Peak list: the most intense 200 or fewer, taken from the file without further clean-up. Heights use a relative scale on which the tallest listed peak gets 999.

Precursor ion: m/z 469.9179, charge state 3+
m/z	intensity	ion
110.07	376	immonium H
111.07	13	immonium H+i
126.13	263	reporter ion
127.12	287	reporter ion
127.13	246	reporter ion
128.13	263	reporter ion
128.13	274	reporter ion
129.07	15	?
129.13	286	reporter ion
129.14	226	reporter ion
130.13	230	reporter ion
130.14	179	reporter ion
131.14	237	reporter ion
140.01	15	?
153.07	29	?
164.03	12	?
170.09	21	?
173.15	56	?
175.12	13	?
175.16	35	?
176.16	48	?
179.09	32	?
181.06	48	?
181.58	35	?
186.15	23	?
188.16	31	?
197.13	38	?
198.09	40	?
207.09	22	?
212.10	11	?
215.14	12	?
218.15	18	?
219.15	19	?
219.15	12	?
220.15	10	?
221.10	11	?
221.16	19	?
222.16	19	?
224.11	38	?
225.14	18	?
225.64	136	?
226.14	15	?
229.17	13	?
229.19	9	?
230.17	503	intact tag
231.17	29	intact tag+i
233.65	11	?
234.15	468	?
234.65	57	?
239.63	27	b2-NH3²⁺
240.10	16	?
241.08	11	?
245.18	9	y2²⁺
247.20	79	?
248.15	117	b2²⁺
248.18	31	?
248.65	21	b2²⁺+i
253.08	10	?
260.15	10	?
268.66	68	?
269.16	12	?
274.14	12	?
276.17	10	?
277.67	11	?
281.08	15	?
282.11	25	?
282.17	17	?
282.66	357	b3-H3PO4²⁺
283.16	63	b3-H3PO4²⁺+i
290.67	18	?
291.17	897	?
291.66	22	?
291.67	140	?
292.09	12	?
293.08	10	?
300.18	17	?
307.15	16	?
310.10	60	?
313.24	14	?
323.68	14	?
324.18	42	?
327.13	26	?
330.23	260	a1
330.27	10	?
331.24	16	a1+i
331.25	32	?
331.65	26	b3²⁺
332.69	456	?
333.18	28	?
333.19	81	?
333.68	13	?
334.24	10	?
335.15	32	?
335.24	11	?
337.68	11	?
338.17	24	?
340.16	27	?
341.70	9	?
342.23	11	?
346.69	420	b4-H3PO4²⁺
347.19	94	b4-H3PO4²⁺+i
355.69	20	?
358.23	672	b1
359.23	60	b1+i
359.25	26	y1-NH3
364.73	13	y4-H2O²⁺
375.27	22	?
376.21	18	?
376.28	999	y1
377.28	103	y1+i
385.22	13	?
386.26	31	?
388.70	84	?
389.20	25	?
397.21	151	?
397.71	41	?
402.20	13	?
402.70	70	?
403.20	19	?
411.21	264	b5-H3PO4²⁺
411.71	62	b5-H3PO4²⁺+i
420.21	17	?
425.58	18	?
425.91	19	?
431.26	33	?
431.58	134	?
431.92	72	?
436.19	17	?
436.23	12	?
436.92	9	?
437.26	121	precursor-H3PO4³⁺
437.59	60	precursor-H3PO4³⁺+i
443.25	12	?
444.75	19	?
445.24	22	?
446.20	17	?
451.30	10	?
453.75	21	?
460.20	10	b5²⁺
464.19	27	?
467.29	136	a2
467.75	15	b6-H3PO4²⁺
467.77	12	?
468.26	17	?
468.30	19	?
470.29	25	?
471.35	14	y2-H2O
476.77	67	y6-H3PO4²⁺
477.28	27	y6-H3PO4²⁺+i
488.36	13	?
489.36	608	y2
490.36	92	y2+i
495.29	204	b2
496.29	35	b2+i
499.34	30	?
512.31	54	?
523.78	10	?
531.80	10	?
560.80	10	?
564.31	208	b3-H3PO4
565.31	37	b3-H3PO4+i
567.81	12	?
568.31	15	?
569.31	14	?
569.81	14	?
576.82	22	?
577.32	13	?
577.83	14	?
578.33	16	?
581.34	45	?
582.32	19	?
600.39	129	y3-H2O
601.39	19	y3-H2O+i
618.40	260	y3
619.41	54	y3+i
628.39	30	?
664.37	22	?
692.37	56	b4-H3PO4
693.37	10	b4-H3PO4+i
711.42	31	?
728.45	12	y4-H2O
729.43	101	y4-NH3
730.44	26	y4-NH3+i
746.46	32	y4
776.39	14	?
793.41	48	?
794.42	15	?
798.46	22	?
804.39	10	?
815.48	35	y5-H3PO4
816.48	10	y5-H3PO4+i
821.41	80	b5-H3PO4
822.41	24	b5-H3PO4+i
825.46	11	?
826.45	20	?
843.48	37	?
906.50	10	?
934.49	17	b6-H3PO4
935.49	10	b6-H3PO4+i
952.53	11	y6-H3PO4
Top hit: [TMT6plex]-QHS[Phospho]QEIK[TMT6plex] (confidence 99%)
Modifications: a TMT 6/10/11-plex tag on the N-terminus, phosphorylation on S3 and a TMT 6/10/11-plex tag on K7 | Elemental formula: C52[13C]8H101N14[15N]2O20P | Calculated monoisotopic mass: 1406.7325 Da | Mass error: -0.4 ppm | Explained intensity: 64% | Backbone bonds with an ion: 6 of 6 | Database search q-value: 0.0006 | Protein: Cysteine protease ATG4, putative (PF3D7_1417300, Q8ILS3) | Residues: 342-348 | Order not fixed by the main ion series: none

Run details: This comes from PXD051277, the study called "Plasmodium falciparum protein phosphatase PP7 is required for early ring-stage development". Source species: Plasmodium falciparum 3D7. Recorded for this sample: strain: 3D7 DiCre PP7-HA:loxP; material: schizonts (saponin-lysed parasite pellet); medium: RPMI 1640 with Albumax II in human erythrocytes; extract: SMOAC phosphopeptide enrichment, basic reversed-phase fractionation; tmt channels: vehicle (DMSO) vs rapamycin-induced PP7 disruption, 5 each; fraction: fraction 4. Cleavage enzyme: trypsin. Instrument used: Orbitrap Eclipse. Fragmentation used: HCD.